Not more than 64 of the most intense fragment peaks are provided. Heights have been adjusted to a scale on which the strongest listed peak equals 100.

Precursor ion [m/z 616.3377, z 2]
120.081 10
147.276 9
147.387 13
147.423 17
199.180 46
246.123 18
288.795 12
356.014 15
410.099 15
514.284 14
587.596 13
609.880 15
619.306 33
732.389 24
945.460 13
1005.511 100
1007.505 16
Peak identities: 619.306 y5, 732.389 y6, 1005.511 y8, 199.180 a2
Sequence: LISWLTDIDR, probability 0.90
Modified residues: none | Chemical formula: C56H90N14O17 | Theoretical neutral mass: 1230.6608 Da | Mass error: +0.0 ppm | Matched intensity: 53% | Bond coverage: 3 of 9 | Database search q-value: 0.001 | Protein: RNA polymerase II subunit B1 CTD phosphatase RPAP2 homolog (LOC113494622, A0A7E5VKQ3) | Order taken from the database: S3-W4, T6-R10

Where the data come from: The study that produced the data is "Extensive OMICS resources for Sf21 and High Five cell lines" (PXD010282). The study covers Spodoptera frugiperda and Trichoplusia ni. The sample: strain: High Five; material: cells; extract: tryptic peptides, high pH reversed-phase prefractionated; method: MaxQuant Andromeda peak list, HCD FTMS. The protease used was trypsin. Peaks come from MaxQuant's processed lists, in which most multiply charged fragments are given as 1+.